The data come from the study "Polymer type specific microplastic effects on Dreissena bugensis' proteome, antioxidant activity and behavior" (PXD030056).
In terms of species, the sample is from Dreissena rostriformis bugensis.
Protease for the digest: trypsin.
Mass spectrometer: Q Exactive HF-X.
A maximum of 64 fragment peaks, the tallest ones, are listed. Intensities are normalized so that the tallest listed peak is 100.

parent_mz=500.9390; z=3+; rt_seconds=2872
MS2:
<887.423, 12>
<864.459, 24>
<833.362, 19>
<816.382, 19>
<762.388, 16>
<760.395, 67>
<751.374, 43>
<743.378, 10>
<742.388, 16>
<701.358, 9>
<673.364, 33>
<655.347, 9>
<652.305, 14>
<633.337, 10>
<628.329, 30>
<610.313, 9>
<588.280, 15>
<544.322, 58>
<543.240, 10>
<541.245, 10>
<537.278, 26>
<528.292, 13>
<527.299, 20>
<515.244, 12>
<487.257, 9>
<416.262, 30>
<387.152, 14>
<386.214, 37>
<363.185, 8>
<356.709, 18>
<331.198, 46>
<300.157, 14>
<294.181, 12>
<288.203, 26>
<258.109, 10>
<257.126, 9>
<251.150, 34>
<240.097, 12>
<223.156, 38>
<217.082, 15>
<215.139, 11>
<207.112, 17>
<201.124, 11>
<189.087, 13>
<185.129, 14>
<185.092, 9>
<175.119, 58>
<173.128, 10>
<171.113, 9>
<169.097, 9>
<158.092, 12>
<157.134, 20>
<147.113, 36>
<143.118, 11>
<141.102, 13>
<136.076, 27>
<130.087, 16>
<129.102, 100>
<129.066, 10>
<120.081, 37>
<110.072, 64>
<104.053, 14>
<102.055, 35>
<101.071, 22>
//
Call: IKQEEISEQQLR
How sure: 99%
Elemental formula: C63H109N19O23
Precursor error: +0.5 ppm
Peak identities: imm Q = 101.071; imm E = 102.055; y1-NH3 = 158.092; y1 = 175.119; y2 = 288.203; internal QEE = 387.152; y3 = 416.262; internal KQEE = 515.244; y4-NH3 = 527.299; y4 = 544.322; b5 = 628.329; y5-H2O = 655.347; y5 = 673.364; y6-H2O = 742.388; y6 = 760.395